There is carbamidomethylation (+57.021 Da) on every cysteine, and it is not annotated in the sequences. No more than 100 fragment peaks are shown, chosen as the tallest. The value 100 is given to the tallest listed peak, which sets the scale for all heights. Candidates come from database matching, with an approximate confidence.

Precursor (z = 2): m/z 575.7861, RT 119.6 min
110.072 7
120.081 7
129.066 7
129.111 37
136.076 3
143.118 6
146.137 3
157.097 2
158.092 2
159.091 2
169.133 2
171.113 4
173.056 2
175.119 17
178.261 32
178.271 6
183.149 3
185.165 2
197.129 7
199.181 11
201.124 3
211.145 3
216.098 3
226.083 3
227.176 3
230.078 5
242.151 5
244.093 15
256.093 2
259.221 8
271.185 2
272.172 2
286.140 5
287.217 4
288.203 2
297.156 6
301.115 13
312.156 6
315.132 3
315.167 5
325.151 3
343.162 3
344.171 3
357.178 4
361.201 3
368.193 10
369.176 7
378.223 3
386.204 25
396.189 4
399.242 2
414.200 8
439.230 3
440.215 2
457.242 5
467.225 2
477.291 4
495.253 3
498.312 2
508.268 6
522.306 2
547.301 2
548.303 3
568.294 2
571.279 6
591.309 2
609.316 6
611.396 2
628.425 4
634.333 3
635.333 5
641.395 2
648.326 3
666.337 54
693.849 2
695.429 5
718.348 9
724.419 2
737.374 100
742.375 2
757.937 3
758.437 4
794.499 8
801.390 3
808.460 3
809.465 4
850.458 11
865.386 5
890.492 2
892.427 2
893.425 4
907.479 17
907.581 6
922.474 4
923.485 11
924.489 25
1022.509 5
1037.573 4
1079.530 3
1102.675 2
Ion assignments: y(6) (737.37), y(5) (666.34), a(5) (386.20), y(1) (175.12), y(8) (907.48), b(3) (244.09), b(4) (301.12), y(7) (850.46), b(5) (414.20), b(2) (129.07), F immonium (120.08), internal-GL-CO (143.12), y(3) (508.27), y(4) (609.32), internal-GDG (230.08), internal-GLA (242.15), y(9) (1022.51), internal-DGL (286.14), b(5)-H2O (396.19), internal-GL (171.11), internal-DGLA (357.18), internal-GDGL (343.16), y(2)-NH3 (344.17), a(3) (216.10), y(2) (361.20), y(5)-H2O (648.33), b(3)-H2O (226.08), y(10) (1079.53), b(6)-H2O (467.23), y(4)-H2O (591.31), y(1)-NH3 (158.09), internal-GD (173.06), W immonium (159.09)
Peptide candidates: {"AGDGLAGTFWR": "very strong"}
Precursor mass error: +0.8 ppm | Share of listed intensity explained: 50% | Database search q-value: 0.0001 | Protein: 3-hydroxyisobutyryl-CoA hydrolase (RHE_CH00571, Q2KCP7) | Location: 77-87 | Order taken from the database: none

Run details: Source species: Rhizobium etli CFN 42. Conditions of this sample: strain: CFN42; material: free-living cells; setting: free-living culture; time: 6 h growth; medium: minimal medium with ammonium chloride and succinate. Digestion of the proteins employed trypsin. Instrument and fragmentation method: LTQ, HCD.